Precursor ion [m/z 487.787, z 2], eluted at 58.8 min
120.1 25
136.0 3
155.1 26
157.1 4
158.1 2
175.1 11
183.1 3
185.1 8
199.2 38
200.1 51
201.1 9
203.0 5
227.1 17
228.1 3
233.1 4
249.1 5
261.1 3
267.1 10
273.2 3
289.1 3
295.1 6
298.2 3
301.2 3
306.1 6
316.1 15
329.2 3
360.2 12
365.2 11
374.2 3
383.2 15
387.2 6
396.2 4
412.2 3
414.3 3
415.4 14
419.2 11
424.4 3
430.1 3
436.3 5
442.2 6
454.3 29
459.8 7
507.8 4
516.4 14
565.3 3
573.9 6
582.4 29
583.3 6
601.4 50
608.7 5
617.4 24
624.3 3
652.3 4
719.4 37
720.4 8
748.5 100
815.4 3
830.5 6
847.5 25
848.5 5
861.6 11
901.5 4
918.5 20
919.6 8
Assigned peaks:
185.1 → y1
383.2 → y3
454.3 → y4
601.4 → y5
301.2 → y5++
748.5 → y6
861.6 → y7
227.1 → b2
374.2 → b3
365.2 → y3-H2O
436.3 → y4-H2O
199.2 → a2
120.1 → Imm-F
Top candidate: LLFFAPTR[Label:13C(6)15N(4)]
Confidence in the match: confident
PTMs: a heavy SILAC label on R8; Elemental formula: C42[13C]6H73N7[15N]4O10; Calculated mass: 973.5625 Da; Bonds covered: 6 of 7; From protein: Induced myeloid leukemia cell differentiation protein Mcl-1 (MCL1, Q07820); Position in protein: 96-103; Organism: Homo sapiens; Measured neutral mass: 973.559 Da; Order not fixed by the main ion series: P6-T7

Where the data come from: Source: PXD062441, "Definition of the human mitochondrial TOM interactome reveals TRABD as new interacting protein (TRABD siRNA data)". Organism: Homo sapiens. Sample conditions: strain: HEK293 Flp-In T-REx; material: whole cell lysate; medium: SILAC DMEM high glucose with 10% dialyzed FBS; time: 72 h after siRNA transfection; silac mix: TRABD siRNA versus non-targeting siRNA. Digestion enzyme: trypsin. The mass spectrometer used was Orbitrap Ascend, with HCD as the fragmentation method. Fragment tolerance: 0.5 m/z.